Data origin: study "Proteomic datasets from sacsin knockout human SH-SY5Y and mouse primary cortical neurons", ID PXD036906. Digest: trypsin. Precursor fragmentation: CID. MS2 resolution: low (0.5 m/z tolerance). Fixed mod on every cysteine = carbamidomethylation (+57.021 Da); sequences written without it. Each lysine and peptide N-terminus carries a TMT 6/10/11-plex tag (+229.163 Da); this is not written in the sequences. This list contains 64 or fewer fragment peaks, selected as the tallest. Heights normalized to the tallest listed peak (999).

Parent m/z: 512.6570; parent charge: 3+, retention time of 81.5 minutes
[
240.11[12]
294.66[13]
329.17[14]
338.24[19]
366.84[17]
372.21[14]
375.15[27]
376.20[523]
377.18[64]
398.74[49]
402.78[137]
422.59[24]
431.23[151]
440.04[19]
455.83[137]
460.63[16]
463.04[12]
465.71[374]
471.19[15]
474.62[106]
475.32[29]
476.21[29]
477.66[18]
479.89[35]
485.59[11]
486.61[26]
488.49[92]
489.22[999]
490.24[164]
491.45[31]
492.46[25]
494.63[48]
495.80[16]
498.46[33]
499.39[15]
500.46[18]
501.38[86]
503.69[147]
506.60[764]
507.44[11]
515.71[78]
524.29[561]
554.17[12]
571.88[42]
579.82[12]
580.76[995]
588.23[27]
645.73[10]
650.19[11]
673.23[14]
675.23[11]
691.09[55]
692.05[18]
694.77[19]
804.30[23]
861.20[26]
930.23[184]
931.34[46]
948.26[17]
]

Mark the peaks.
y(1) at 376.20, y(2) at 489.22, y(3) at 588.23, b(2) at 476.21, b(5) at 804.30, b(5) 2+ at 402.78, b(6) at 861.20, b(6) 2+ at 431.23, b(7) 2+ at 474.62, b(8) 2+ at 524.29, b(9) 2+ at 580.76, b(7)-H2O 2+ at 465.71, b(9)-H2O 2+ at 571.88, precursor-H2O 3+ at 506.60, y(1) 13C at 377.18, y(2) 13C at 490.24

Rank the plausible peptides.
VFSQLGSVLK
Conf.: 0.99
Competing matches: none

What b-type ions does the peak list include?
b2, b5, b6, b7, b8 and b9.